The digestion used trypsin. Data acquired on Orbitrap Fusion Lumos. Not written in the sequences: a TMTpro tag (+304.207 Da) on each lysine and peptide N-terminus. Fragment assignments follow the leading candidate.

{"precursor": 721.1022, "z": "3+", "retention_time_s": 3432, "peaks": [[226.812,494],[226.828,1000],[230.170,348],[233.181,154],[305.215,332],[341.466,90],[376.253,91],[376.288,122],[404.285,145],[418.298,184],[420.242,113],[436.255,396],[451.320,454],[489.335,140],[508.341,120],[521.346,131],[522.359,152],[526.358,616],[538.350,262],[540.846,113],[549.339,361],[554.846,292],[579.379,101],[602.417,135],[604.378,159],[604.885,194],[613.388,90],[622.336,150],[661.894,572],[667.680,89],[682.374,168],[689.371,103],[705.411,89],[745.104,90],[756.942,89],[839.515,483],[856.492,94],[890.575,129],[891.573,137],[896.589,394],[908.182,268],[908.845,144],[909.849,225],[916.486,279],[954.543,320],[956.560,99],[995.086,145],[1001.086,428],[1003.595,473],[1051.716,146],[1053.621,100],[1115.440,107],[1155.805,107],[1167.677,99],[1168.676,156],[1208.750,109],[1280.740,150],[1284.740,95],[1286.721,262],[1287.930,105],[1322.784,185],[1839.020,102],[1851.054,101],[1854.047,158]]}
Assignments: y1 +K at 451.32; y2 +S at 538.35; y5 +STI at 839.52; y6 +N(+0.98) at 954.54; y7 +V at 1053.62; b1 +L at 418.30; b4++ +EKE at 554.85; b5++ +V at 604.38; b6 +N(+0.98) at 1322.78; b6++ at 661.89; b7++ +S at 705.41; whole tag at 305.22; b5++ M+1 at 604.89
Best candidate: LEKEVN(+0.98)STISK (99%)
PTMs: deamidation on N6 | Molecular formula: C77[13C]21H168N16[15N]6O30 | Monoisotopic mass: 2160.2823 Da | Mass error: +1.1 ppm | Observed mass: 2160.285 Da | Stretches of unproven order: E2-E4, T8-I9